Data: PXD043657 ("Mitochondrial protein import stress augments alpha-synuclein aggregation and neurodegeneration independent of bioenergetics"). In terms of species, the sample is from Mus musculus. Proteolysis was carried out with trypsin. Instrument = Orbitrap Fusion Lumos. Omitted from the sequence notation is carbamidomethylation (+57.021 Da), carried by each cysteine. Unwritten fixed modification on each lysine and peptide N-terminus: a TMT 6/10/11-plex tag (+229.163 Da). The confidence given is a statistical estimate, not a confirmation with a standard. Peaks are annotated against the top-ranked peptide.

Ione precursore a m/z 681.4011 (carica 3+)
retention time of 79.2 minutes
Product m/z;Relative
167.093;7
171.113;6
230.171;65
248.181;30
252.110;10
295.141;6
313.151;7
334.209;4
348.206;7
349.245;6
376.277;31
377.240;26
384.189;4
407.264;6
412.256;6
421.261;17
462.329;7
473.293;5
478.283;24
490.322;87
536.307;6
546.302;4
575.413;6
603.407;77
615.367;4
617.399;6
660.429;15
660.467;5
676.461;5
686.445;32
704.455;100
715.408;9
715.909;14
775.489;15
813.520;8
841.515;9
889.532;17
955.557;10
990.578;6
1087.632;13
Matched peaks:
376.28,y(1)
775.49,y(5)
889.53,y(6)
990.58,y(7)
1087.63,y(8)
377.24,b(1)
490.32,b(2)
603.41,b(3)
704.46,b(4)
841.52,b(5)
421.26,b(5)^2+
955.56,b(6)
478.28,b(6)^2+
473.29,y(2)-17
686.45,b(4)-18
412.26,b(5)-18^2+
349.25,a(1)
462.33,a(2)
575.41,a(3)
676.46,a(4)
813.52,a(5)
252.11,internal HN
295.14,internal NPT-18
313.15,internal NPT
384.19,internal PTNA
230.17,intact tag
First choice: FLITHNPTNATLNK 0.95
Modifications: only the fixed ones; Error: +4.3 ppm; Bonds covered: 10 of 13; Order not shown by the fragments: A10-N13